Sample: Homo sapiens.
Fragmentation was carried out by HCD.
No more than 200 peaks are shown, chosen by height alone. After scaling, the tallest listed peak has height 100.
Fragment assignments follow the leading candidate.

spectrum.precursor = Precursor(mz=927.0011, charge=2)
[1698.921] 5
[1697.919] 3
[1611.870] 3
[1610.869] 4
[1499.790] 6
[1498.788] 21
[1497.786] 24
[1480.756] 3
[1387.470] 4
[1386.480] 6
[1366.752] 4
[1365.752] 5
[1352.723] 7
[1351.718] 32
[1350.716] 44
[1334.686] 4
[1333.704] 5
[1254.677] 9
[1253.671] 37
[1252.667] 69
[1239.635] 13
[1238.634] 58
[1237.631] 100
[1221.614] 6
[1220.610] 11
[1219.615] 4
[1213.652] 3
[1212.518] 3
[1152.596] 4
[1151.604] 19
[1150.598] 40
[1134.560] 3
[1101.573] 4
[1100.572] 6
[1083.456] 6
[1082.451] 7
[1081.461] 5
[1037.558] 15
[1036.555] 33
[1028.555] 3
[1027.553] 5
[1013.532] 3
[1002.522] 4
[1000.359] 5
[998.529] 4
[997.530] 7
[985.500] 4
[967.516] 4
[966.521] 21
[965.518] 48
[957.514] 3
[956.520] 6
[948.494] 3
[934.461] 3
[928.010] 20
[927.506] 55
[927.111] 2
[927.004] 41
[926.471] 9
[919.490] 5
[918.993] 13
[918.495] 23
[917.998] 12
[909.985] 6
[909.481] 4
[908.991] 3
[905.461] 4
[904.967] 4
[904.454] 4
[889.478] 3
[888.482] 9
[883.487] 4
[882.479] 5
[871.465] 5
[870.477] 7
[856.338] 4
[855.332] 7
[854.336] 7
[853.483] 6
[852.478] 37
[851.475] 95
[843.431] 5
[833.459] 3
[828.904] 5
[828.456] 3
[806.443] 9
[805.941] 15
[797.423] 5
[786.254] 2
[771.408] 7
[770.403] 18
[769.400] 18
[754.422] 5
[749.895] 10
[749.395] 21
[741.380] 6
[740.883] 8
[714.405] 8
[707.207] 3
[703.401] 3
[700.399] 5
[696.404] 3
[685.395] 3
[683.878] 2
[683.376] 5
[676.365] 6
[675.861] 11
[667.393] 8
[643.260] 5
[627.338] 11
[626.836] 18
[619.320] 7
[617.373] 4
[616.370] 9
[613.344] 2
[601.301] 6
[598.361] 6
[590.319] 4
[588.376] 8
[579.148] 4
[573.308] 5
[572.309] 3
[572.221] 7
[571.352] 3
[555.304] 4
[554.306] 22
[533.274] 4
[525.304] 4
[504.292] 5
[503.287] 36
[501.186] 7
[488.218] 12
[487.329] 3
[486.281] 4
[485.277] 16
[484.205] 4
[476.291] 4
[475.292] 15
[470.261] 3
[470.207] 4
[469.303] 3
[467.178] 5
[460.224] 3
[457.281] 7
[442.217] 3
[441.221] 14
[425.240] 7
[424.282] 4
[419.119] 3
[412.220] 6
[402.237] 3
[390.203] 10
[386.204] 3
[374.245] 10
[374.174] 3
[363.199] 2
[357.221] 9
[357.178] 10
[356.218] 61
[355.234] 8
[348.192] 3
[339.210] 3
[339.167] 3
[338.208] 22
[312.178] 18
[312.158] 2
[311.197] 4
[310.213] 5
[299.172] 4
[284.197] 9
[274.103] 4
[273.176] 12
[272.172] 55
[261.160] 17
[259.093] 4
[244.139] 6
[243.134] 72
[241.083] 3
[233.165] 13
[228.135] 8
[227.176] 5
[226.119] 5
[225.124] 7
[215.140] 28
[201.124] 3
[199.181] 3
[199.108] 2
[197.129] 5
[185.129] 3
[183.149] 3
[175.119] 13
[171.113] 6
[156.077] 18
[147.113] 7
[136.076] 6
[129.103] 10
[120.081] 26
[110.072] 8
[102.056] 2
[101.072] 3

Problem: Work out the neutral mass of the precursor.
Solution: Result 1851.988 Da; calc: (m/z − 1.00728) × 2.

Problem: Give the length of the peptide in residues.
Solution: Peptide length = 16 residues.

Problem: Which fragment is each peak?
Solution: 102.056: a1+, 110.072: imm(H), 120.081: imm(F), 156.077: y1+, 199.181: internal-LL-CO, 201.124: internal-LS, 215.140: a2+, 225.124: b2-H2O+, 227.176: internal-LL, 233.165: internal-LF-CO, 243.134: b2+, 244.139: b2+ M+1, 261.160: internal-LF, 312.178: y2+, 338.208: b3-H2O+, 339.210: b3-H2O+ M+1, 348.192: internal-FLS, 356.218: b3+, 357.221: b3+ M+1, 374.245: internal-LLF, 386.204: internal-LSNA, 412.220: internal-NPSL, 441.221: y3+, 475.292: a4+, 485.277: b4-H2O+, 486.281: b4-H2O+ M+1, 487.329: internal-LLFL, 503.287: b4+, 504.292: b4+ M+1, 554.306: y4+, 555.304: y4+ M+1, 588.376: a5+, 598.361: b5-H2O+, 616.370: b5+, 617.373: b5+ M+1, 619.320: y11++, 667.393: y5+, 675.861: y12++, 676.365: y12++ M+1, 685.395: b6-H2O+, 696.404: internal-PSLLER, 703.401: b6+, 740.883: y13-NH3++, 741.380: y13-NH3++ M+1, 749.395: y13++, 749.895: y13++ M+1, 754.422: y6+, 797.423: y14-NH3++, 805.941: y14++, 806.443: y14++ M+1, 833.459: y7-H2O+, 851.475: y7+, 852.478: y7+ M+1, 853.483: y7+ M+2, 870.477: b8-H2O+, 871.465: b8-NH3+, 888.482: b8+, 889.478: b8+ M+1, 917.998: prec-H2O++, 918.495: prec-NH3++, 918.993: prec-NH3++ M+1, 919.490: prec-NH3++ M+2, 927.004: prec++, 927.506: prec++ M+1, 928.010: prec++ M+2, 948.494: y8-NH3+, 965.518: y8+, 966.521: y8+ M+1, 967.516: y8+ M+2, 985.500: b9-NH3+, 1002.522: b9+, 1036.555: y9+, 1037.558: y9+ M+1, 1150.598: y10+, 1151.604: y10+ M+1, 1219.615: y11-H2O+, 1220.610: y11-NH3+, 1221.614: y11-NH3+ M+1, 1237.631: y11+, 1238.634: y11+ M+1, 1239.635: y11+ M+2, 1350.716: y12+, 1351.718: y12+ M+1, 1352.723: y12+ M+2, 1480.756: y13-NH3+, 1497.786: y13+, 1498.788: y13+ M+1, 1499.790: y13+ M+2, 1610.869: y14+, 1611.870: y14+ M+1, 1697.919: b15+, 1698.921: b15+ M+1

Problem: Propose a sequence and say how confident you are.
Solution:
1) ELLFLSNANPSLLERH, probability 0.99
Probable co-eluting peptide: GGLEMLPQALETHLTSR, 2+, precursor 926.98. Ions: 175.119: y1+, 228.135: b3+, 357.178: b4+, 363.199: y3+, 488.218: b5+, 601.301: b6+, 613.344: y5+, 843.431: y7+, 956.520: y8+, 1027.553: y9+, 1252.667: y11+, 1365.752: y12+